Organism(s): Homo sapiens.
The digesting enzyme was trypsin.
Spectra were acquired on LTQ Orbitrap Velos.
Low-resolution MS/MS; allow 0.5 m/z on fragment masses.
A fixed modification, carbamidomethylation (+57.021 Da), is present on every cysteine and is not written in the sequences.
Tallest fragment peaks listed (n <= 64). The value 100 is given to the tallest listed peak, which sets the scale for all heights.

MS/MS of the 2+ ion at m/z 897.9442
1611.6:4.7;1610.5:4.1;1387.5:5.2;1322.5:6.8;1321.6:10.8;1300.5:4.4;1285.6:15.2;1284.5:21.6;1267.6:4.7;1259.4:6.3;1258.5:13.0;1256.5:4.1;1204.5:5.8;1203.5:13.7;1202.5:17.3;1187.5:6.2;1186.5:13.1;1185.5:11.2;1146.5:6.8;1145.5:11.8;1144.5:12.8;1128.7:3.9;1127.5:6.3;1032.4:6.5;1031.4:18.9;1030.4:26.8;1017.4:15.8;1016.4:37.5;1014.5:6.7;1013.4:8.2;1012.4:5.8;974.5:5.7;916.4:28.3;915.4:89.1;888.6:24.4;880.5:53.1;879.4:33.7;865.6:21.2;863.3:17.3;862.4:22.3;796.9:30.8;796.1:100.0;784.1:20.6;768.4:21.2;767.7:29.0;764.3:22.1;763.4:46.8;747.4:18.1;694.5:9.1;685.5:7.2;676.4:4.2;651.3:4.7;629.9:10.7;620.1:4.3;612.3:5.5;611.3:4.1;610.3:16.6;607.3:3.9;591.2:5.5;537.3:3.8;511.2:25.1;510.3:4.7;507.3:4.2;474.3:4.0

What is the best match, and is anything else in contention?
FLFENQTPAHVYYR[Label:13C(6)15N(4)] (confidence 0.99)

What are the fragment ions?
y3+ (511.2); y4+ (610.3); y5+ (747.4); y7+ (915.4); y8+ (1016.4); y9+ (1144.5); y10+ (1258.5); y10++ (629.9); y11+ (1387.5); y11++ (694.5); y12++ (767.7); b4+ (537.3); b5+ (651.3); b7+ (880.5); b10+ (1185.5); b11+ (1284.5); y9-NH3+ (1127.5); b7-H2O+ (862.4); b9-H2O+ (1030.4); b11-NH3+ (1267.6); a11+ (1256.5); y4+ M+1 (611.3); y7+ M+1 (916.4); y8+ M+1 (1017.4); b9-H2O+ M+1 (1031.4); y9-NH3+ M+1 (1128.7); y10+ M+1 (1259.4); b11+ M+1 (1285.6)

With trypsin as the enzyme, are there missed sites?
No site was missed.

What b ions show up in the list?
b4, b5, b7, b10 and b11.

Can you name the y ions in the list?
y3, y4, y5, y7, y8, y9, y10, y11 and y12.

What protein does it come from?
U2 snRNP-associated SURP motif-containing protein (U2SURP, O15042), residues 461 to 474.